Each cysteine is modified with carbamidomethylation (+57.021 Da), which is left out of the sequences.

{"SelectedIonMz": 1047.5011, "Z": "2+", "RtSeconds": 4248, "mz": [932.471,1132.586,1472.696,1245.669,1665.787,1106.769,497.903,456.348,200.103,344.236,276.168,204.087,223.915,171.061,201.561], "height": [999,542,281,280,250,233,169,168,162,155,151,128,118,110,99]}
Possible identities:
* AQSAACMEISLPVTTEETR: 0.90
PTMs: only the fixed ones | Molecular formula: C85H144N24O33S2 | Calculated mass: 2092.9769 Da | Precursor mass error: +5.1 ppm | Bond coverage: 6 of 18 | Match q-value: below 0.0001 | Source protein: Syntaxin-binding protein 5-like (Stxbp5l, Q5DQR4) | Residues: 790-808 | Precursor neutral mass: 2092.988 Da | Residues the ladder does not order: A1-Q2, S3-A5, C6-E8, S10-L11, P12-E17, T18-R19
Assigned peaks:
y8 932.471
y10 1132.586
y11 1245.669
y14 1665.787
b2 200.103
y2 276.168

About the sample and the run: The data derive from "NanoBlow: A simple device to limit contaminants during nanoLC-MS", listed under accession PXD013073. In terms of species, the sample is from Mus musculus. Conditions of this sample: material: brain tryptic digest; dose: 100 ng peptide injected. Digestion enzyme: trypsin. Recorded with HCD fragmentation (instrument: Q Exactive).